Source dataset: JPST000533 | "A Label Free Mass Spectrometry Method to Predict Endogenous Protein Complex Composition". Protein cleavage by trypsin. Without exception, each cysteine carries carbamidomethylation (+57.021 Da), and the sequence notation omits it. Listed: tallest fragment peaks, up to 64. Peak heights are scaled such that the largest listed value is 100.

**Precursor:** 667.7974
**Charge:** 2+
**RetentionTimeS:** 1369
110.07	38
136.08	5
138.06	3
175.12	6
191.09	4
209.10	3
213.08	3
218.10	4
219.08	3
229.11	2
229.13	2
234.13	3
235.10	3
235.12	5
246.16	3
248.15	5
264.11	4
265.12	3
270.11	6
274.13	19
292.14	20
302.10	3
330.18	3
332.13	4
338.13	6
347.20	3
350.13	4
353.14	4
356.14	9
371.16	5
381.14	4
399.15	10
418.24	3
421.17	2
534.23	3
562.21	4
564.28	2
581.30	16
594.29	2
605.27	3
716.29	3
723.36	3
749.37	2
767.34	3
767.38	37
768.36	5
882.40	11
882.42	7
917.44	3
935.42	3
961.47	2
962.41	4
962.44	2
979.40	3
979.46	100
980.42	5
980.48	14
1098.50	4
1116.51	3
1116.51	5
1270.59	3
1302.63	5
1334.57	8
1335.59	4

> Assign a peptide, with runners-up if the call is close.
M(+15.99)AHPDGEYATAR, 0.99

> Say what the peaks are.
110.07: Imm-H
136.08: Imm-Y
175.12: y1
191.09: a2
209.10: int AH
213.08: int PD
219.08: b2
229.13: y2-17
235.12: int HP
246.16: y2
270.11: int PDG
292.14: b3-64
302.10: int DGE
330.18: y3-17
338.13: b3-18
347.20: y3
356.14: b3
399.15: int PDGE
418.24: y4
421.17: int GEYA
562.21: int PDGEY
564.28: y5-17
581.30: y5
749.37: y7-18
767.38: y7
882.40: y8
962.41: y9-17
979.46: y9
1098.50: y10-18
1116.51: y10
1334.57: p

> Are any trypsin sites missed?
None were missed.

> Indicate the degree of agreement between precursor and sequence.
Theoretical m/z 667.7933; mass error +6.1 ppm.

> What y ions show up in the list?
y1, y2, y3, y4, y5, y7, y8, y9 and y10.